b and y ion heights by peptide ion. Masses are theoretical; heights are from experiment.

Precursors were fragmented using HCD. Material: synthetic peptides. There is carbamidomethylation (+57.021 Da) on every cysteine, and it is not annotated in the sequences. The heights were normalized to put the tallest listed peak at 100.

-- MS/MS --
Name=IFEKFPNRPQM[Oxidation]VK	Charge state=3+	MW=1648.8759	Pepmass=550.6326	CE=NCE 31
#mz | RelativeIntensity | ion
147.113 | 19 | y1
246.181 | 6 | y2
261.160 | 38 | b2
390.202 | 6 | b3
493.266 | 47 | y8^2
518.297 | 4 | b4
566.800 | 64 | y9^2
618.328 | 8 | y5
630.848 | 58 | y10^2
665.366 | 6 | b5
695.369 | 100 | y11^2
702.858 | 4 | b11^2
752.392 | 2 | b12^2
768.903 | 58 | y12^2
774.429 | 2 | y6
888.472 | 2 | y7
985.525 | 28 | y8
1132.593 | 8 | y9

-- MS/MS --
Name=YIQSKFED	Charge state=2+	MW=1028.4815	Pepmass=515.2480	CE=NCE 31
#mz | RelativeIntensity | ion
134.045 | 12 | y1
277.155 | 44 | b2
377.174 | 6 | y6^2
405.213 | 9 | b3
410.156 | 6 | y3
433.716 | 10 | y7^2
492.245 | 10 | b4
538.251 | 23 | y4
625.283 | 50 | y5
753.341 | 100 | y6
767.409 | 4 | b6
866.425 | 20 | y7
896.451 | 3 | b7

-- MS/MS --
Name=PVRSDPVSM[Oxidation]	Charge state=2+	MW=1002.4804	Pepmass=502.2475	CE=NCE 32
#mz | RelativeIntensity | ion
166.053 | 70 | y1
197.128 | 3 | b2
253.085 | 100 | y2
278.148 | 9 | b5^2
326.674 | 11 | b6^2
352.154 | 1 | y3
353.230 | 3 | b3
376.208 | 3 | b7^2
419.725 | 4 | b8^2
440.262 | 2 | b4
449.206 | 5 | y4
555.289 | 79 | b5
652.341 | 25 | b6
751.410 | 77 | b7
807.367 | 3 | y7
838.442 | 20 | b8

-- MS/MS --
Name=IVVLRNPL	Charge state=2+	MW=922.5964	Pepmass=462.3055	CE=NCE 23
#mz | RelativeIntensity | ion
213.160 | 36 | b2
229.155 | 5 | y2
312.228 | 5 | b3
348.232 | 1 | b6^2
356.229 | 9 | y6^2
405.763 | 2 | y7^2
499.299 | 6 | y4
581.413 | 1 | b5
612.383 | 21 | y5
695.456 | 8 | b6
711.451 | 100 | y6
810.520 | 12 | y7

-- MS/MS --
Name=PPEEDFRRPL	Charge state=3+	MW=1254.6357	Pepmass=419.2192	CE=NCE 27
#mz | RelativeIntensity | ion
132.102 | 1 | y1
229.155 | 1 | y2
344.716 | 71 | y5^2
466.751 | 3 | y7^2
531.272 | 6 | y8^2
568.225 | 26 | b5
579.799 | 100 | y9^2
688.425 | 1 | y5